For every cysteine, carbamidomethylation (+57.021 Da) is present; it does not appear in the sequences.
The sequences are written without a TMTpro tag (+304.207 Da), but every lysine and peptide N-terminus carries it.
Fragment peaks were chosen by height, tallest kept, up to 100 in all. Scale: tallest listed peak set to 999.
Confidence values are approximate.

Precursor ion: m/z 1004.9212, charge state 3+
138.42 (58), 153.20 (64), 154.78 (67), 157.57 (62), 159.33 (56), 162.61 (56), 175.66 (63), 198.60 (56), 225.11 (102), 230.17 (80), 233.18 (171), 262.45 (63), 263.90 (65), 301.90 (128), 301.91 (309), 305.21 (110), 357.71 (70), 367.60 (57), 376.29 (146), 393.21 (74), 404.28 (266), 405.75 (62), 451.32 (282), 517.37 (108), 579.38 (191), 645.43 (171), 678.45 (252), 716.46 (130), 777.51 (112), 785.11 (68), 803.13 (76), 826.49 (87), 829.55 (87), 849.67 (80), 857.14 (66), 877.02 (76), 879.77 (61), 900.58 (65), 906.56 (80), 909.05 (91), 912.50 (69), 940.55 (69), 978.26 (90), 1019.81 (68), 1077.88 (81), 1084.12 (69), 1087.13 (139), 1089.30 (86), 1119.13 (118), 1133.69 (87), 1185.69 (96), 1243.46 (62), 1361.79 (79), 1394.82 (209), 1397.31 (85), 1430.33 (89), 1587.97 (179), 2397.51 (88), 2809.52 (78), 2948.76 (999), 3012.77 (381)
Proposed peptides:
1. VIQALAM(ox)KGDVENIEVVQK (secure)
Mods: oxidation on M7 | Chemical formula: C115[13C]21H233N27[15N]6O39S | Monoisotopic mass: 3011.7511 Da | Error: -3.1 ppm | Intensity explained: 38% | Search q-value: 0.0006 | Order not fixed by the main ion series: M7-D10, V11-E12, N13-I14
Explained peaks: whole tag at 305.21; a_1 at 376.29; b_1 at 404.28; y_1 at 451.32; b_2 at 517.37; y_2 at 579.38; b_3 at 645.43; y_3 at 678.45; b_4 at 716.46; y_4 at 777.51; b_10^2 at 826.49; b_5 at 829.55; b_6 at 900.58; y_5 at 906.56; b_12^2 at 940.55; y_7 at 1133.69; y_9 at 1361.79; b_10-CH4SO at 1587.97; prec at 3012.77

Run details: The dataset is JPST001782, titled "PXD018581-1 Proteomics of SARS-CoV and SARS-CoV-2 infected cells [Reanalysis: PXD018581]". Conditions of this sample: organism: Homo sapiens; strain: H1299; material: cells. Enzyme: trypsin. Acquired on Q Exactive HF-X.